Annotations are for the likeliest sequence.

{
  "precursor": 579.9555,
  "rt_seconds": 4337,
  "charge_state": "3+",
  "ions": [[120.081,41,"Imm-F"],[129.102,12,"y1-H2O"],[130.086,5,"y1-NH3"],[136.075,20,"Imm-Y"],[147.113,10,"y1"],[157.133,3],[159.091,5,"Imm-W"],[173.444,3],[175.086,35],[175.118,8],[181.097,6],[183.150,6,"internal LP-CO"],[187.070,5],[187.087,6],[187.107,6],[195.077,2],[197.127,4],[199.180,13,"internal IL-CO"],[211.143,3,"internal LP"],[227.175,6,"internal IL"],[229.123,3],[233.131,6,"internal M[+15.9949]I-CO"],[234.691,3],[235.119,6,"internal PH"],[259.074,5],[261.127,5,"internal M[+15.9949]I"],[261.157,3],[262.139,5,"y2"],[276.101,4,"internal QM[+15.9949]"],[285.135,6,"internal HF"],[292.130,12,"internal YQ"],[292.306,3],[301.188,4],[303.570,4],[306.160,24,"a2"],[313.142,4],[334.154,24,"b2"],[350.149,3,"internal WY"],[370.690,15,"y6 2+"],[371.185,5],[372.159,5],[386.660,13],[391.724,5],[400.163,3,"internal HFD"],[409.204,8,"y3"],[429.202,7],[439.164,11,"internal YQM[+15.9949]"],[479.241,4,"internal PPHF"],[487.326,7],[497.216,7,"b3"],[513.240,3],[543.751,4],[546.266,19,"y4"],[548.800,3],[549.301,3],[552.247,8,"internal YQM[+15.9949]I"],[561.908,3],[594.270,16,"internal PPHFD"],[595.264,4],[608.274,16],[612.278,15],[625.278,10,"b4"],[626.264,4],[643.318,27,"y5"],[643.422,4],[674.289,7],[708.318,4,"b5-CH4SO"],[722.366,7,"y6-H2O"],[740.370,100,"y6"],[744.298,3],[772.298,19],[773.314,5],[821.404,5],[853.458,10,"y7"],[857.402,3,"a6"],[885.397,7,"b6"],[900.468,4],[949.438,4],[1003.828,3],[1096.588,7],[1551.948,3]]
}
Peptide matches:
1. FWYQM[+15.9949]ILPPHFDK - 99%
Modifications: oxidation on M5
Molecular formula: C86H116N18O19S
Mass error: +3.6 ppm
Protein: Dipeptidyl peptidase 4 (DPP4, P81425)
Location: 523-535
Organism: Bos taurus
Residues whose order the peaks leave open: F1-W2, M5-I6

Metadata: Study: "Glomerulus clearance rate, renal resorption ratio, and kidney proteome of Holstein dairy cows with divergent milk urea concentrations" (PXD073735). Species sampled: Bos taurus. Conditions of this sample: strain: German Holstein; material: kidney cortex and medulla; medium: total mixed ration, 15% crude protein. The digestion used trypsin. Acquisition was done on Q Exactive HF.